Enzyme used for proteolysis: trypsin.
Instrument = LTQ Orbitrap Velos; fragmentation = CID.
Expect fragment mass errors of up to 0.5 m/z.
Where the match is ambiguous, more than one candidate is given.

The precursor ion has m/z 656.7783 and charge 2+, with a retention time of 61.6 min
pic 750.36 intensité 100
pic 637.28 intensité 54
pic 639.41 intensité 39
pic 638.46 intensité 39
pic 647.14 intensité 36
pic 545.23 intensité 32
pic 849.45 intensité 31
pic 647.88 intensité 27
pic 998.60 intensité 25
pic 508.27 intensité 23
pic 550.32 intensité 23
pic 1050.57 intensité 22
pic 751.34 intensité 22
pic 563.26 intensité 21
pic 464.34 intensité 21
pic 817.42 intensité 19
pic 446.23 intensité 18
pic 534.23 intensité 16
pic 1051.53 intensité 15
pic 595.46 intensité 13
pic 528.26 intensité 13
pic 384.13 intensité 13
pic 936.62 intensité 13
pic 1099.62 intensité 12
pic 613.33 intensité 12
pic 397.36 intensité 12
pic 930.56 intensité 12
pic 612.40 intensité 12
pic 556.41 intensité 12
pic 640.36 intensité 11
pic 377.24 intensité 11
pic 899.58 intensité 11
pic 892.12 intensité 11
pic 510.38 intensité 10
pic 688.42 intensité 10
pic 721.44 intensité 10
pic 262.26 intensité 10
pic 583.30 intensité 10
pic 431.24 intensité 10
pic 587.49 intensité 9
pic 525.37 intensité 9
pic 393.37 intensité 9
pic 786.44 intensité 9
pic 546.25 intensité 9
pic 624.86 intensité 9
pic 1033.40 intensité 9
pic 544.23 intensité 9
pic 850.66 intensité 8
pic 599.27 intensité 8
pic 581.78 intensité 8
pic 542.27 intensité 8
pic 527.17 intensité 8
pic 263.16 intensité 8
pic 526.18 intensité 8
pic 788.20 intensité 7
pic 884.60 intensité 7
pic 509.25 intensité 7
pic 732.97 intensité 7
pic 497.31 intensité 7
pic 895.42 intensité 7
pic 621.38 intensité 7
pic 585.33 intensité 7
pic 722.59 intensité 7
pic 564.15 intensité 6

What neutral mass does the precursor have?
By the relation M = (m/z − 1.00728) × 2, M is 1311.542 Da.

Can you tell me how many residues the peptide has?
Peptide length = 11 residues.

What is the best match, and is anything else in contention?
DM[+15.9949]NSVIEDMSR
ID confidence: 99%
Other contenders: nothing close

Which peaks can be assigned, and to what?
750.36 [y6], 637.28 [y5], 545.23 [b5-H2O], 849.45 [y7], 647.88 [p-H2O²⁺], 508.27 [y4], 1050.57 [y9], 751.34 [y6+i], 563.26 [b5], 446.23 [b4-H2O], 936.62 [y8], 377.24 [b3], 262.26 [y2], 393.37 [y3], 1033.40 [b9-H2O], 599.27 [y10²⁺], 263.16 [b2], 509.25 [y4+i], 564.15 [b5+i]

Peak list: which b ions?
b2, b3 and b5.

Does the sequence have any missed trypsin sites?
No site was missed.

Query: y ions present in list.
y2, y3, y4, y5, y6, y7, y8, y9 and y10.